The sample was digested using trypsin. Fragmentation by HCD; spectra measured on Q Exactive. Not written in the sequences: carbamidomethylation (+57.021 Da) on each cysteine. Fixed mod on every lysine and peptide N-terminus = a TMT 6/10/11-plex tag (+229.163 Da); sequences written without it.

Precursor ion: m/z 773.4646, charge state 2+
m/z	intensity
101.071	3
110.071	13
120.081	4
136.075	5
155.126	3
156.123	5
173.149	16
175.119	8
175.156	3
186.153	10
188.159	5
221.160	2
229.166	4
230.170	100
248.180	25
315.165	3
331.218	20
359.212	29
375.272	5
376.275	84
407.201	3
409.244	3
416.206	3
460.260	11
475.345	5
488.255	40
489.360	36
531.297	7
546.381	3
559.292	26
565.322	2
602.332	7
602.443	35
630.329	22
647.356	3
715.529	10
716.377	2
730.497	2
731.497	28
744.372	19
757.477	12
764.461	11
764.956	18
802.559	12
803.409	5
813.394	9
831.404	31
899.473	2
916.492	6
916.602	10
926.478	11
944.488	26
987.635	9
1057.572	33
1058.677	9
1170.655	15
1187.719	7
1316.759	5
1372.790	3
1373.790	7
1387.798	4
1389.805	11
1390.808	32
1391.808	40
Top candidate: EEAANSILIK
ID confidence: confident, 99%
Could also be: none
Precursor mass error: -2.1 ppm
Observed mass: 1544.915 Da
Fragment ions:
- cleaved tag, 230.170
- y1, 376.275
- b2, 488.255
- y2, 489.360
- y3, 602.443
- b8, 1057.572
- b6, 831.404
- b1, 359.212
- b3, 559.292
- b7, 944.488
- b4, 630.329
- a1, 331.218
- b5, 744.372
- precursor-NH3 2+, 764.956
- b9, 1170.655
- y5, 802.559
- precursor-H2O 2+, 764.461
- a2, 460.260
- b7-H2O, 926.478
- y6, 916.602
- y4, 715.529
- y7, 987.635
- y8, 1058.677
- b6-H2O, 813.394
- y9, 1187.719
- a4, 602.332
- a3, 531.297
- a7, 916.492
- a6, 803.409
- int(NSI), 315.165
- a5, 716.377